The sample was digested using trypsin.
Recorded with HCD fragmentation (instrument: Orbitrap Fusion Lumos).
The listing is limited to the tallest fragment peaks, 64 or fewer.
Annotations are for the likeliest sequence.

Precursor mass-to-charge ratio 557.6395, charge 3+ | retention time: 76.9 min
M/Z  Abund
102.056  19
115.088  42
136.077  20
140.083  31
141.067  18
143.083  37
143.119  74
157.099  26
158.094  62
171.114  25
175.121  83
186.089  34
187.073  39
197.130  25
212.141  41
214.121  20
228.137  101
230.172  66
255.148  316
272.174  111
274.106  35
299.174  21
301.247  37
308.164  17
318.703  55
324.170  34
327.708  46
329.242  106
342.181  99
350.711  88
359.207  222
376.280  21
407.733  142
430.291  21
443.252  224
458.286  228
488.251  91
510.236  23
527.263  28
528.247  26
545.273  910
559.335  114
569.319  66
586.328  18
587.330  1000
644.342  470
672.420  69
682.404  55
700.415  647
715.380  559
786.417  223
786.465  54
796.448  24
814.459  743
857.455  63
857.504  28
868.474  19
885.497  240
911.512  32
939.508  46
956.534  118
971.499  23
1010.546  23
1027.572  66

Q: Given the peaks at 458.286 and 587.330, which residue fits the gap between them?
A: A residue mass of 129.043, that of glutamate (E), matches the observed gap of 129.044.

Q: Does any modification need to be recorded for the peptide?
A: Yes, a TMT 6/10/11-plex tag on the N-terminus.

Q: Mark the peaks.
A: 102.06 -> immonium E, 115.09 -> internal AA-CO, 143.08 -> internal AA, 143.12 -> internal AV-CO, 157.10 -> internal VG, 158.09 -> y1-NH3, 171.11 -> internal AV, 175.12 -> y1, 186.09 -> internal NA, 187.07 -> internal GE, 214.12 -> internal AAA, 228.14 -> internal LN, 230.17 -> intact tag, 255.15 -> y2-NH3, 272.17 -> y2, 274.11 -> internal GES, 299.17 -> internal LNA, 301.25 -> a1, 329.24 -> b1, 342.18 -> y3-NH3, 359.21 -> y3, 430.29 -> a2, 458.29 -> b2, 488.25 -> y4, 527.26 -> y5-H2O, 528.25 -> y5-NH3, 545.27 -> y5, 559.34 -> a3, 569.32 -> b3-H2O, 587.33 -> b3, 644.34 -> y6, 672.42 -> a4, 682.40 -> b4-H2O, 700.42 -> b4, 715.38 -> y7, 786.42 -> y8, 786.47 -> a5, 796.45 -> b5-H2O, 814.46 -> b5, 857.46 -> y9, 857.50 -> a6, 868.47 -> b6-NH3, 885.50 -> b6, 939.51 -> b7-NH3, 956.53 -> b7, 971.50 -> y10, 1010.55 -> b8-NH3, 1027.57 -> b8

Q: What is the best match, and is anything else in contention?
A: (tmt)-VEELNAAAVGESPR [0.99]

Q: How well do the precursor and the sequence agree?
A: The calculated m/z is 557.6352, so the error is +7.7 ppm.

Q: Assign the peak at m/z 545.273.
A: The peak at m/z 545.273 belongs to y5, i.e. the last 5 residues (GESPR), charge 1+.